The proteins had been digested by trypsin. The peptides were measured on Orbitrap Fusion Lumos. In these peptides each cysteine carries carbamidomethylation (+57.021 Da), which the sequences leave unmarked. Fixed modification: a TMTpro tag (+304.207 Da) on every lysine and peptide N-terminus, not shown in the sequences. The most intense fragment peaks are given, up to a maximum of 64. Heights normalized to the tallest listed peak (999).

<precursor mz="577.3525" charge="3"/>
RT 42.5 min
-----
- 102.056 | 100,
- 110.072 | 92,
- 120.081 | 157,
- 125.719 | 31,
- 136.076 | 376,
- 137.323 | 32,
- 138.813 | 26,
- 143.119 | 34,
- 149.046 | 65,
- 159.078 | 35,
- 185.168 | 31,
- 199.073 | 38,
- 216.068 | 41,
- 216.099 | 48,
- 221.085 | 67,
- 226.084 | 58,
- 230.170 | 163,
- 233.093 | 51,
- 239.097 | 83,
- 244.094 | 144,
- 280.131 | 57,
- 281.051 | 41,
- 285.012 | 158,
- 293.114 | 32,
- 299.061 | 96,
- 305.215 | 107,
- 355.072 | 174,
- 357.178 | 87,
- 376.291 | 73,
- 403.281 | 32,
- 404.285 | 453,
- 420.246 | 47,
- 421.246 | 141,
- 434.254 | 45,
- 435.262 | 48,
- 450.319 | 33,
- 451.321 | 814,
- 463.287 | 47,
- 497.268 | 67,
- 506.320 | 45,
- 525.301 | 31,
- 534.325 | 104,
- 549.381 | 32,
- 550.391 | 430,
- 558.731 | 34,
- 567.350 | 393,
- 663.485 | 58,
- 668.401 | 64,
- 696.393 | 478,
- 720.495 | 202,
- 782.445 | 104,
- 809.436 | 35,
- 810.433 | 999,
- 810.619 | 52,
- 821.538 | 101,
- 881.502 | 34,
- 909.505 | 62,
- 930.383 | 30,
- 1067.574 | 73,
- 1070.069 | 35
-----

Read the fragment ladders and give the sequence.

The 3+ precursor ion, m/z 577.3525, has neutral mass 1729.036 Da.

y-ion ladder, read starting at the C-terminus, from H2O plus a proton (19.018):
y1 451.321: +432.303 = K(+304.21)
y2 550.391: +99.070 = V
y4 720.495: +170.104 = a gap consistent with A + V, or G + L/I
y5 821.538: +101.043 = T
Delta mass, final y ion to intact peptide (MH+): 908.50 = an unresolved gap

b ladder from the N-terminus, baseline proton = 1.007:
b1 404.285: +403.278 = V with the terminal +304.21
b2 567.350: +163.065 = Y
b3 696.393: +129.043 = E
b4 810.433: +114.040 = N
b5 909.505: +99.072 = V
b7 1067.574: +158.069 = a gap consistent with A + S, or G + T
Gap from the last b ion to MH+ - H2O: 644.46 = an unresolved gap

Given the precursor mass, the b ion at 1067.574 and the y ion at 720.495 break bonds that are 57.02 apart: G
Given the precursor mass, the b ion at 1067.574 and the y ion at 550.391 break bonds that are 113.09 apart: L/I

It matches VYENVTGLVK, which is 1729.027 Da by calculation. Telling L from I takes more than these masses.

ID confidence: 99%
Labelled peaks: 102.056 [immonium E]; 136.076 [immonium Y]; 159.078 [internal TG]; 216.099 [internal EN-CO]; 226.084 [internal EN-H2O]; 244.094 [internal EN]; 293.114 [internal YE]; 305.215 [tag ion]; 376.291 [a1]; 404.285 [b1]; 451.321 [y1]; 550.391 [y2]; 567.350 [b2]; 668.401 [a3]; 696.393 [b3]; 720.495 [y4]; 782.445 [a4]; 810.433 [b4]; 821.538 [y5]; 909.505 [b5]; 1067.574 [b7]